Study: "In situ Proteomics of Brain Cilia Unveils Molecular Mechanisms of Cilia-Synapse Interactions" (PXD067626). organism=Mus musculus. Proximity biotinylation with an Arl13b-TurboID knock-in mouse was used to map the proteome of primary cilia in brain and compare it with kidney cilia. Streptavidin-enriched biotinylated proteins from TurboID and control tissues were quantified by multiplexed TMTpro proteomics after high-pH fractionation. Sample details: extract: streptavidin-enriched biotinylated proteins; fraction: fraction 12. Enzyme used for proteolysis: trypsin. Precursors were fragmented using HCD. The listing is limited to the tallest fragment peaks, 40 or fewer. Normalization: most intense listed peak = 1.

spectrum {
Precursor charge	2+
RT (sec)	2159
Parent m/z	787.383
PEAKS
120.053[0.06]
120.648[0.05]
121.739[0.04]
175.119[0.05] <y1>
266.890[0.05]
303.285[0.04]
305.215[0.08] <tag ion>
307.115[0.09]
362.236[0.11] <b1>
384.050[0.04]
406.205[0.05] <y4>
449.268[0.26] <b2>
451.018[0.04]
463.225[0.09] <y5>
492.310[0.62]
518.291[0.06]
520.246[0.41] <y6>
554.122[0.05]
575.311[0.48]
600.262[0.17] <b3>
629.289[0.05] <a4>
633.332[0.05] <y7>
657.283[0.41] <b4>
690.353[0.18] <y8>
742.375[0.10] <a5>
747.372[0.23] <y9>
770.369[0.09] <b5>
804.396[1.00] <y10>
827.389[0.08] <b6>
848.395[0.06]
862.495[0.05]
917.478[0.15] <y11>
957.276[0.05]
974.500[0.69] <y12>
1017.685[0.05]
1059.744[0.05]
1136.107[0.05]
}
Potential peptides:
* [+304.2071]-GSC[+47.9847]GIGGGIGGGSSR - 90%
Modified residues: a TMTpro tag on the N-terminus and trioxidation on C3
Molecular formula: C54[13C]7H105N19[15N]2O25S
Calculated mass: 1572.7487 Da
Explained intensity: 69%
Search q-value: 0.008
Order not fixed by the main ion series: G12-S14